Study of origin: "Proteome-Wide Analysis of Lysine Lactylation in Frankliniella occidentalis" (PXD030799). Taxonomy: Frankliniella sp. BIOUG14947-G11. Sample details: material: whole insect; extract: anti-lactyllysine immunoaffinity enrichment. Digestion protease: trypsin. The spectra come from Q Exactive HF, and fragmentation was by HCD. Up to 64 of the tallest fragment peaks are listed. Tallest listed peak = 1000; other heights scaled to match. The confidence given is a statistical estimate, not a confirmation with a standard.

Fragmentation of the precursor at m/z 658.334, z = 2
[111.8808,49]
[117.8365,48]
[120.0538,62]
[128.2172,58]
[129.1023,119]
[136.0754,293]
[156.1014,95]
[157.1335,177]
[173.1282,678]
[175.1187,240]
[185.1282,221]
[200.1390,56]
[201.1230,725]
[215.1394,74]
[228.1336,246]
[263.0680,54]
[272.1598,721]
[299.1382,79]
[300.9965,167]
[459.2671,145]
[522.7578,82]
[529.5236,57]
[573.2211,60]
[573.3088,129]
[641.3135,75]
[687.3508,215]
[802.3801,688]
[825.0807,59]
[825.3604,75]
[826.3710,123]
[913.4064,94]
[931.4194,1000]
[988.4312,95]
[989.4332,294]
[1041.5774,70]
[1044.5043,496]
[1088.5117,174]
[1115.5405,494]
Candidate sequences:
1) SLALEDNNGGAVR | high
Molecular formula: C53H90N18O21
Theoretical neutral mass: 1314.6528 Da
Matched intensity: 74%
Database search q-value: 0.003
Protein: Apolipophorins (LOC113210405, A0A9C6UD72)
Location: 1576-1588
Peptide ends: one end was not made by the enzyme
Peak annotations:
[111.8808,49] (?)
[117.8365,48] (?)
[120.0538,62] (?)
[128.2172,58] (?)
[129.1023,119] (?)
[136.0754,293] (?)
[156.1014,95] (?)
[157.1335,177] (int. LA-CO)
[173.1282,678] (a2)
[175.1187,240] (y1)
[185.1282,221] (int. LA)
[200.1390,56] (?)
[201.1230,725] (b2)
[215.1394,74] (?)
[228.1336,246] (int. GAV)
[263.0680,54] (?)
[272.1598,721] (b3)
[299.1382,79] (?)
[300.9965,167] (?)
[459.2671,145] (y5)
[522.7578,82] (y10(2+))
[529.5236,57] (?)
[573.2211,60] (?)
[573.3088,129] (y6)
[641.3135,75] (?)
[687.3508,215] (y7)
[802.3801,688] (y8)
[825.0807,59] (?)
[825.3604,75] (?)
[826.3710,123] (?)
[913.4064,94] (y9-H2O)
[931.4194,1000] (y9)
[988.4312,95] (?)
[989.4332,294] (?)
[1041.5774,70] (?)
[1044.5043,496] (y10)
[1088.5117,174] (?)
[1115.5405,494] (y11)